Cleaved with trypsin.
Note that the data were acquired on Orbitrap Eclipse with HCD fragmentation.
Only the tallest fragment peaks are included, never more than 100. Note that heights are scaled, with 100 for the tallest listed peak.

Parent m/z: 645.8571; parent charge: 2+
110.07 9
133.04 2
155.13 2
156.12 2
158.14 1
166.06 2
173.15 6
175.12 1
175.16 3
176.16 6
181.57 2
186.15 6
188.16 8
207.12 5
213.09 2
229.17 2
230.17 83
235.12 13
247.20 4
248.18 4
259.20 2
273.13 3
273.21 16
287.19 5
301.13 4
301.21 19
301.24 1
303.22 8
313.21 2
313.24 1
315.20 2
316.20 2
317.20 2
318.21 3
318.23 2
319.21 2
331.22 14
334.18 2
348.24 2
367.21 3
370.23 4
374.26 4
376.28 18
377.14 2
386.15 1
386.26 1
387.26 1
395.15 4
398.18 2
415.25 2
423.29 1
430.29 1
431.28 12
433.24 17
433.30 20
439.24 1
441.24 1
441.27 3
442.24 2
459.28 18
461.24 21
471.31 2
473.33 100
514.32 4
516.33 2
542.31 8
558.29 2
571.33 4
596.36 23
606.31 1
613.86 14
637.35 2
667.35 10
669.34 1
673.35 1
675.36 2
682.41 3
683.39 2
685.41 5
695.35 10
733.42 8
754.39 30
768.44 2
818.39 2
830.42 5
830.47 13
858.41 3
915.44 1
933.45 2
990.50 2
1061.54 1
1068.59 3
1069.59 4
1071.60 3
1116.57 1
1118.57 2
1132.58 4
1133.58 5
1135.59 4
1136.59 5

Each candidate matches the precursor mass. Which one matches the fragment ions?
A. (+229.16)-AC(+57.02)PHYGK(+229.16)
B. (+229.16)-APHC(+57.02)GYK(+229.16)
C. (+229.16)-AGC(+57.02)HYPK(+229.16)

Final answer: A, (+229.16)-AC(+57.02)PHYGK(+229.16). For the b and y ions, the match counts are 13 for A, 6 for B and 6 for C.

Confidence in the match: 99%
Assignments: 110.07: immonium H, 133.04: immonium C(cam), 230.17: intact tag, 273.21: a1, 301.21: b1, 367.21: y4^2+, 376.28: y1, 395.15: int. C(+57.02)PH, 398.18: int. PHY, 433.24: a2, 433.30: y2, 461.24: b2, 558.29: b3, 596.36: y3, 667.35: a4, 695.35: b4, 733.42: y4, 830.42: a5, 830.47: y5, 858.41: b5, 915.44: b6, 990.50: y6